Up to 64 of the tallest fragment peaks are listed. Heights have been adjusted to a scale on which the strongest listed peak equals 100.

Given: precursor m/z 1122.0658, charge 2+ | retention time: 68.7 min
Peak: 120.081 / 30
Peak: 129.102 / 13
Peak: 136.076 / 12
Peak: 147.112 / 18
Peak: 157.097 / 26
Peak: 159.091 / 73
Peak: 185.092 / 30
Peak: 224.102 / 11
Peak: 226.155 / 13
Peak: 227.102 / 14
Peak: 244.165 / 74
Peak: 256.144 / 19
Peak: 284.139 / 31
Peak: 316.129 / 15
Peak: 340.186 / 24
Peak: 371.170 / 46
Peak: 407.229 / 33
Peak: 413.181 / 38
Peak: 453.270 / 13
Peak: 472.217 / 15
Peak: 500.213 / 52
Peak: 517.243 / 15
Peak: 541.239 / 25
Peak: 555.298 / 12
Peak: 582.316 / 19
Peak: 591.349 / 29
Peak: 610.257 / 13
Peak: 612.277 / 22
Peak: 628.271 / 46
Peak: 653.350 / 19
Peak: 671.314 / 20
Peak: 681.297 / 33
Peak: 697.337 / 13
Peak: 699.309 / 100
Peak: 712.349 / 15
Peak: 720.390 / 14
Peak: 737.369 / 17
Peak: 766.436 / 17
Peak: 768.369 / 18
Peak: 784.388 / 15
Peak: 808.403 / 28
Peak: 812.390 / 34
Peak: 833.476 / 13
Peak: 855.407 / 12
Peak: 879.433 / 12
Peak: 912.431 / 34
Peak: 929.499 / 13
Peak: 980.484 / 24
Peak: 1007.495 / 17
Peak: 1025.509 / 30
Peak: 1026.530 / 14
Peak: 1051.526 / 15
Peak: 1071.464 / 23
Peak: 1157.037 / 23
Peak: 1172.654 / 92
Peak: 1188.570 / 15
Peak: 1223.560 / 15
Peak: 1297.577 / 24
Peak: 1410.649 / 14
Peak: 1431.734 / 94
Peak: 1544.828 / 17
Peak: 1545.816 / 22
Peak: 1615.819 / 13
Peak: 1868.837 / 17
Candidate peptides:
  SPWEQAIGSDPELLEALYPK - 0.99
Chemical formula: C103H155N23O33; Calculated mass: 2242.1158 Da; Matched intensity: 72%; Bond coverage: 14 of 19; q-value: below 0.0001; Stretches of unproven order: S1-P2, G8-D10, P11-E12, A16-L17
Labelled peaks:
147.112 y1
244.165 y2
407.229 y3
591.349 y5
720.390 y6
833.476 y7
1172.654 y10
1431.734 y13
1544.828 y14
185.092 b2
371.170 b3
500.213 b4
628.271 b5
699.309 b6
812.390 b7
1071.464 b10
1297.577 b12
1410.649 b13
129.102 y1-H2O
226.155 y2-H2O
610.257 b5-H2O
681.297 b6-H2O
157.097 a2
472.217 a4
671.314 a6
227.102 internal PE
256.144 internal PW-CO
284.139 internal PW
316.129 internal WE
340.186 internal PEL
413.181 internal PWE
453.270 internal PELL
541.239 internal PWEQ
582.316 internal PELLE
612.277 internal PWEQA
653.350 internal PELLEA
136.076 immonium Y
159.091 immonium W

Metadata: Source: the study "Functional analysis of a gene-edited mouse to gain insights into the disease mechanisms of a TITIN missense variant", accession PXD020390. The material is from Mus musculus. Experimental condition: material: heart. Protease: trypsin. Source instrument: Q Exactive.